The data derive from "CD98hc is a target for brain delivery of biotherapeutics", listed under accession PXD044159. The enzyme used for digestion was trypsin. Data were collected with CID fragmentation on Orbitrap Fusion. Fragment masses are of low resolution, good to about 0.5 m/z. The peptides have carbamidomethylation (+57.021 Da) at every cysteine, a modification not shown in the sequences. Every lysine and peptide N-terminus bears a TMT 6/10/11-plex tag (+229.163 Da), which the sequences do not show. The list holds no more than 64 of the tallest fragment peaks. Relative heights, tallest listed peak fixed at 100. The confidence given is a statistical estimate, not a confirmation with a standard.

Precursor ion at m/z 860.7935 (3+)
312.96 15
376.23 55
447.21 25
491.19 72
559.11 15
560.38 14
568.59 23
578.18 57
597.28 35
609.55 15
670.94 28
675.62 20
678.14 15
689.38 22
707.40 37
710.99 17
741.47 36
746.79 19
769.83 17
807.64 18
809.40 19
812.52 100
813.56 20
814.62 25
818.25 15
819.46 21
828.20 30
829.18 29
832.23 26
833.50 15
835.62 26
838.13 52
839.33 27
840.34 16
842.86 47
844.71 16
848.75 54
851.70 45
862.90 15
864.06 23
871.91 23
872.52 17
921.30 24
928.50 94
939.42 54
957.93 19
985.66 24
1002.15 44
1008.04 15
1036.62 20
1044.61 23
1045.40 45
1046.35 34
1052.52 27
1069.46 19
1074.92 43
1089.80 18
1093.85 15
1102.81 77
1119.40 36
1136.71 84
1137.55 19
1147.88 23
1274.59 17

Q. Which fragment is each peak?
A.
  376.23 y1
  491.19 y2
  560.38 y3-H2O
  578.18 y3
  597.28 b10(2+)
  670.94 b11(2+)
  689.38 y4-H2O
  707.40 y4
  741.47 b5
  812.52 b14-H2O(2+)
  838.13 y5
  862.90 b15-H2O(2+) or y14-H2O(2+)
  871.91 y14(2+) or b15(2+)
  928.50 b16-H2O(2+)
  939.42 y6
  1002.15 b17(2+)
  1036.62 b18-H2O(2+)
  1045.40 b18(2+)
  1052.52 y7
  1102.81 b19(2+)
  1119.40 y19(2+)
  1136.71 b9
  1137.55 b9+i

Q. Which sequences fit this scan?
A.
- NLGINPANIGFSTLTMESDK, 0.99

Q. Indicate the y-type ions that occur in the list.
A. y1, y2, y3, y4, y5, y6, y7 and y19.

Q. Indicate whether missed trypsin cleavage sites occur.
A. Missed cleavages: none.

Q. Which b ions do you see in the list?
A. b5, b9, b10, b11, b17, b18 and b19.